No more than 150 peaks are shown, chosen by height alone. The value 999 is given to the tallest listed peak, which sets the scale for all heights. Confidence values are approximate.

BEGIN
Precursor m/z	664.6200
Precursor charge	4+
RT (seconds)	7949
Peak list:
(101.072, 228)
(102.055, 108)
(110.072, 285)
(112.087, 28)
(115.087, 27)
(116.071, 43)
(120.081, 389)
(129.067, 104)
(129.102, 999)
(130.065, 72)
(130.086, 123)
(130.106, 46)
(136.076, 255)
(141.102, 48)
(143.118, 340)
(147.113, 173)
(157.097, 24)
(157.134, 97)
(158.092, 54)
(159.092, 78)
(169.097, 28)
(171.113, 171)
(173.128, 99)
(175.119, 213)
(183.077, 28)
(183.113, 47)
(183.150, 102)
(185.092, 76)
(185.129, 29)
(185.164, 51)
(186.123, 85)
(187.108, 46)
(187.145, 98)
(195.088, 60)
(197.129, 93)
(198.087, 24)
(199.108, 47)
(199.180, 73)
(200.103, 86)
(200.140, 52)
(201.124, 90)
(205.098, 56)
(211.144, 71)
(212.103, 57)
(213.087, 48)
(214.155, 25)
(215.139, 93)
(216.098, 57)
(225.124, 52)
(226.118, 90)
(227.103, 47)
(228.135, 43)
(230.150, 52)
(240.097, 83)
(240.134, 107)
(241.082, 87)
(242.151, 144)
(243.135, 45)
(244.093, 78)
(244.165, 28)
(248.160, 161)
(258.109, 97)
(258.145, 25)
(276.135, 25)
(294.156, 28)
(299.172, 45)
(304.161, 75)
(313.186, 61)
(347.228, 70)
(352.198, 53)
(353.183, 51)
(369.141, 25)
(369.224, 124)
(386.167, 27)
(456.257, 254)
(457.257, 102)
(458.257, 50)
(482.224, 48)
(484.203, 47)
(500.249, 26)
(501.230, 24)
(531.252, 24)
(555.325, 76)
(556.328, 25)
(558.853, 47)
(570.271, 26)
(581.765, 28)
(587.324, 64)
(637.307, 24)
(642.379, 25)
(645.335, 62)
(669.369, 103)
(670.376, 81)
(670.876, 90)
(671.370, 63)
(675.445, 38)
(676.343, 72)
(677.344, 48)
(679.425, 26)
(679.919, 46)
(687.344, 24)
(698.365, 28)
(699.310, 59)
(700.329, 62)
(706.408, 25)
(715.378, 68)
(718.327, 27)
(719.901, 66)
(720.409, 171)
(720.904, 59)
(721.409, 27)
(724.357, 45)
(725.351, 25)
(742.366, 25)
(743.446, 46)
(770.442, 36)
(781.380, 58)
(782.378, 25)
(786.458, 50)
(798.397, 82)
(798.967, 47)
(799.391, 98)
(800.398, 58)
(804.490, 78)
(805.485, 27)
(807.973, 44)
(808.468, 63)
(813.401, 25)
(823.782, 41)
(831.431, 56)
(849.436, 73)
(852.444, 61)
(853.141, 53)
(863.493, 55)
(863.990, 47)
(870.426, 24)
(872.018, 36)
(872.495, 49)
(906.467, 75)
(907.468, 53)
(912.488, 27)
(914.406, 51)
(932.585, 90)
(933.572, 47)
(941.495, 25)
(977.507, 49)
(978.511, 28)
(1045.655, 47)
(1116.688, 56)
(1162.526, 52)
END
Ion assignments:
147.113 y1
248.160 y2
347.228 y3
675.445 y6
804.490 y7
932.585 y8
1045.655 y9
1116.688 y10
558.853 y10(2+)
679.919 y12(2+)
808.468 y14(2+)
872.495 y15(2+)
171.113 b2
299.172 b3
799.391 b7
912.488 b8
129.102 y1-H2O
130.086 y1-NH3
230.150 y2-H2O
116.071 y2-NH3(2+)
863.493 y15-H2O(2+)
781.380 b7-H2O
143.118 a2
101.072 Q immonium
102.055 E immonium
130.106 y1-H2O iso1
782.378 b7-H2O iso1
800.398 b7 iso1
863.990 y15-H2O(2+) iso1
Proposed peptide: VAQEKDQLQEQLQ[Deamidated]ALKESLKVTK
Assignment confidence: 0.50
Competing matches: VAQEKDQLQ[Deamidated]EQLQALKESLKVTK (0.35); VAQEKDQLQEQ[Deamidated]LQALKESLKVTK (0.10)
From protein: Nuclear mitotic apparatus protein 1 (NUMA1, Q14980)
Residues: 693-715
Species: Homo sapiens
Measured neutral mass: 2654.451 Da

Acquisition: The sample derives from Homo sapiens. Sample details: material: primary fibroblasts; treatment: interleukin 1-beta; extract: cytoplasmic fraction; method: Q Exactive, data-dependent, label-free. Peptides were generated by digestion with trypsin. Dissociation method: HCD.